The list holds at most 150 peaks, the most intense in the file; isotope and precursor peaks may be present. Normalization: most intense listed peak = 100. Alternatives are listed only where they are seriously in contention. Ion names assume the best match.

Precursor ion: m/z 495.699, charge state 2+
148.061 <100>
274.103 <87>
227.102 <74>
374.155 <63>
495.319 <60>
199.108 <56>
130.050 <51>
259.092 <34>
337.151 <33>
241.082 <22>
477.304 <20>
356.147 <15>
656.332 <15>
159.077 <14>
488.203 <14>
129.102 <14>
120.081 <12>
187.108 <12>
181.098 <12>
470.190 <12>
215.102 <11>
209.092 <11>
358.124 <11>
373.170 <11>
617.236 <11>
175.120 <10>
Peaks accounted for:
148.06	y1
374.16	y3
159.08	b2
274.10	b3
373.17	b4
488.20	b5
617.24	b6
130.05	y1-H2O
259.09	y2-H2O
356.15	y3-H2O
470.19	b5-H2O
187.11	int DV-CO
199.11	int EP-CO
209.09	int EP-H2O
215.10	int DV
227.10	int EP
First choice: TGDVDEPEE 99%
PTMs: none; Chemical formula: C39H59N9O21; Matched intensity: 73%; Bond coverage: 6 of 8; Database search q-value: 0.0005; Source protein: Conidiation-specific protein (Con-10), putative (AFUA_6G03210, Q4WD20); Precursor neutral mass: 989.383 Da; Termini: one end was not made by the enzyme; Residues the ladder does not order: T1-G2, P7-E8

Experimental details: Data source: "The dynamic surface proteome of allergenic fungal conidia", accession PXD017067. The sample: material: resting conidia. The protease here was trypsin. Note that the instrument was Q Exactive.